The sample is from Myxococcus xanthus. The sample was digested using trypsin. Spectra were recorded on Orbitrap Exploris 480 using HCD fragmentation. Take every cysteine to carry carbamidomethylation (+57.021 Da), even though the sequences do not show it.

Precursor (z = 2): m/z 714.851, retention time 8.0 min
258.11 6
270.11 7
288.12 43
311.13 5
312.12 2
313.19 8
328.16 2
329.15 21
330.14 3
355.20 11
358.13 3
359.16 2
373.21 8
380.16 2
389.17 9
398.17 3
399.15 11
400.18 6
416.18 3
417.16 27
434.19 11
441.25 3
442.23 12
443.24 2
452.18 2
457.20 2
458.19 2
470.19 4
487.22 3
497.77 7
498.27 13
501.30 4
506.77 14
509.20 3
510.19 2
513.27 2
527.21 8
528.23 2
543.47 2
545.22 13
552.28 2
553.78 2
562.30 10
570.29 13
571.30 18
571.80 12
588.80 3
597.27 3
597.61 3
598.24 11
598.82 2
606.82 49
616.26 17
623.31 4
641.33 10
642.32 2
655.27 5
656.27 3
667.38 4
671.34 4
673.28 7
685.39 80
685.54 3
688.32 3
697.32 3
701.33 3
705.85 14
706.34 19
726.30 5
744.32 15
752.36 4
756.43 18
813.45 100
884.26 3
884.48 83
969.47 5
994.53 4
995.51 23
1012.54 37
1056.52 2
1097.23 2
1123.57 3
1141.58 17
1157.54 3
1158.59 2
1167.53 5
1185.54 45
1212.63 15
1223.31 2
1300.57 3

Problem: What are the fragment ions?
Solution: 373.21: y3 +EPK | 501.30: y4 +K | 685.39: y6 +PS | 756.43: y7 +A | 813.45: y8 +G | 884.48: y9 +A | 1012.54: y10 +Q | 506.77: y10++ | 1141.58: y11 +E | 571.30: y11++ | 1212.63: y12 +A | 606.82: y12++ | 671.34: y13++ +E | 288.12: b3 +SEA | 417.16: b4 +E | 545.22: b5 +Q | 616.26: b6 +A | 673.28: b7 +G | 744.32: b8 +A | 1185.54: b12 | 355.20: y3-H2O | 667.38: y6-H2O | 994.53: y10-H2O | 995.51: y10-NH3 | 497.77: y10-H2O++ | 498.27: y10-NH3++ | 1123.57: y11-H2O | 562.30: y11-H2O++ | 270.11: b3-H2O | 399.15: b4-H2O | 527.21: b5-H2O | 655.27: b7-H2O | 726.30: b8-H2O | 1167.53: b12-H2O | 389.17: a4 | 1157.54: a12 | 705.85: precursor-H2O++ | 706.34: precursor-NH3++ | 258.11: int(EQ) | 311.13: int(AEQ-H2O) | 313.19: int(PSK) | 328.16: int(QAGA) | 329.15: int(AEQ) | 400.18: int(AEQA) | 442.23: int(PSKE) | 458.19: int(EAEQ)

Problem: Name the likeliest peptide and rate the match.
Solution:
#1 SEAEQAGAPSKEPK, 0.99